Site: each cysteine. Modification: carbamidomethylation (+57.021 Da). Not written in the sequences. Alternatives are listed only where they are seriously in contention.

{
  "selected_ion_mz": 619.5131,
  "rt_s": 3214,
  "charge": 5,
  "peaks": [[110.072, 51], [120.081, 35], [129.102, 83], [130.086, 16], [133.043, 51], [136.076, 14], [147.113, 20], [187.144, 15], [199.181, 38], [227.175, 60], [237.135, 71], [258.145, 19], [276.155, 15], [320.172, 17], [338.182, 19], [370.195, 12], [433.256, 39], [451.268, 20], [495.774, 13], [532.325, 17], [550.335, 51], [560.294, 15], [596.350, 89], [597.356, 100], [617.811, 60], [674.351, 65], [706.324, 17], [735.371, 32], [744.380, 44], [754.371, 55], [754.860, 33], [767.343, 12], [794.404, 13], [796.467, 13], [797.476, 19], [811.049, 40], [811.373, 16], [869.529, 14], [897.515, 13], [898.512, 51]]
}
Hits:
1) VHTIVISVQHDEEVCLDEMRDALKEK | 99%
Modifications: only the fixed ones; Molecular formula: C131H217N37O45S2; Calculated mass: 3092.5271 Da; Matched intensity: 60%; Cleavages seen: 14 of 25; Species: Homo sapiens
Annotated peaks:
110.072 immonium H
129.102 y1-H2O
130.086 y1-NH3
133.043 immonium C(cam)
147.113 y1
237.135 b2
258.145 y2-H2O
276.155 y2
320.172 b3-H2O
338.182 b3
433.256 b4-H2O
451.268 b4
495.774 y8 2+
532.325 b5-H2O
550.335 b5
560.294 y9 2+
617.811 y10 2+
674.351 y11 2+
706.324 y17 3+
735.371 b13-H2O 2+
744.380 b13 2+
754.371 y12 2+
811.049 y20 3+

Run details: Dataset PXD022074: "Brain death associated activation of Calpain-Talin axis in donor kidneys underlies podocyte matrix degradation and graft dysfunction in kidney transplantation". Source species: Homo sapiens. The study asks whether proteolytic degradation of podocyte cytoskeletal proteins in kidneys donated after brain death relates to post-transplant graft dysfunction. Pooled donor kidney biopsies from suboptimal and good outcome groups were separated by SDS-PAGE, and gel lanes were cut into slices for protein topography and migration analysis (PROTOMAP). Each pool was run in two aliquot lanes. Sample conditions: run type: fraction series; material: kidney cortex biopsy, pooled; fraction: gel slice 15. The proteins underwent trypsin digestion. The instrument used was Q Exactive HF.